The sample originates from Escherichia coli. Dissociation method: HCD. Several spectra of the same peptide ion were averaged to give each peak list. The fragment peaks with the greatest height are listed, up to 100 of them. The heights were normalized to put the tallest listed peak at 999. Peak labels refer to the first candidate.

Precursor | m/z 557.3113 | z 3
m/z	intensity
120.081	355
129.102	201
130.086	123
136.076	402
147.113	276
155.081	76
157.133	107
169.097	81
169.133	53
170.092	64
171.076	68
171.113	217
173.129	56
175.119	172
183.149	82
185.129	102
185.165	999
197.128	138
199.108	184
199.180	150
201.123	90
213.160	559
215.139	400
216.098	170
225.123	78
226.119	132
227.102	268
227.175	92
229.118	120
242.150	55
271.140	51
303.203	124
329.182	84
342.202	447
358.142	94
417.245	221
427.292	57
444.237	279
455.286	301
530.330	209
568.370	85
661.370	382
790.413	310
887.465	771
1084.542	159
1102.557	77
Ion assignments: 147.113 [y1]; 303.203 [y3]; 417.245 [y4]; 530.330 [y5]; 661.370 [y6]; 790.413 [y7]; 887.465 [y8]; 444.237 [y8++]; 1102.557 [y10]; 213.160 [b2]; 342.202 [b3]; 455.286 [b4]; 568.370 [b5]; 129.102 [y1-H2O]; 130.086 [y1-NH3]; 1084.542 [y10-H2O]; 185.165 [a2]; 427.292 [a4]; 171.113 [int(TP-CO)]; 199.108 [int(TP)]; 199.180 [int(LI-CO)]; 216.098 [int(NT)]; 227.102 [int(PE)]; 227.175 [int(LI)]; 271.140 [int(NGV)]; 329.182 [int(INT)]; 358.142 [int(PEM)]
Proposed peptides:
- VLELINTPEMLNGVK - 99%
PTMs: none | Calculated mass: 1668.9120 Da | Explained intensity: 72% | Cleavages seen: 11 of 14 | Protein: Succinylornithine transaminase (astC, P77581) | Residues the ladder does not order: V1-L2, N6-T7, G13-V14